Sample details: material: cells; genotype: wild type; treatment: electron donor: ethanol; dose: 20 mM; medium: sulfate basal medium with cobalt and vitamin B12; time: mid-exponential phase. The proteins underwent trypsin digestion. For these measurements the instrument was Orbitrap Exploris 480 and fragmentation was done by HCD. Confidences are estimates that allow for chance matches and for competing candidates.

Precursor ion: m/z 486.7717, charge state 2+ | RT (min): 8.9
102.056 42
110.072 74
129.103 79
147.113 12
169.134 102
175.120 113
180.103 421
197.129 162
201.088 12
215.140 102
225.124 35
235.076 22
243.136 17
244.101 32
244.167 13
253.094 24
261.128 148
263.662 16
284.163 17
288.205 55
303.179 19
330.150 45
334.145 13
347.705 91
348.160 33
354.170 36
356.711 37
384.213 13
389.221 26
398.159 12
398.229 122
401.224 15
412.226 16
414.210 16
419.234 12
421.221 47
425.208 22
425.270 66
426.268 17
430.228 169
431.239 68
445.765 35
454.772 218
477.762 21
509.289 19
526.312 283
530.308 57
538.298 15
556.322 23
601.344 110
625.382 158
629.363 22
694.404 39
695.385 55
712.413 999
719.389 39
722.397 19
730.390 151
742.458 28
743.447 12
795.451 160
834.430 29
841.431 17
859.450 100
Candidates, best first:
1. LM[Oxidation]SVTHIR (confident)
Monoisotopic mass: 971.5222 Da; Mass error: +6.8 ppm; Intensity explained: 65%; Cleavages seen: 6 of 7; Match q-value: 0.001; Protein match: Dissimilatory-type sulfite reductase subunit beta (dsrB, A0A4P6HUH6); Precursor neutral mass: 971.529 Da; Residues the ladder does not order: T5-H6
Assignments: 110.072 -> immonium H; 175.120 -> y1; 197.129 -> b2-CH4SO; 235.076 -> int(M[Oxidation]S); 261.128 -> b2; 263.662 -> y4++; 284.163 -> b3-CH4SO; 288.205 -> y2; 330.150 -> b3-H2O; 334.145 -> int(M[Oxidation]SV); 347.705 -> y6-H2O++; 348.160 -> b3; 356.711 -> y6++; 398.229 -> y7-CH4SO++; 421.221 -> y7-H2O++; 430.228 -> y7++; 454.772 -> p-CH4SO++; 477.762 -> p-H2O++; 509.289 -> y4-NH3; 526.312 -> y4; 625.382 -> y5; 694.404 -> y6-H2O; 695.385 -> y6-NH3; 712.413 -> y6; 795.451 -> y7-CH4SO; 841.431 -> y7-H2O; 859.450 -> y7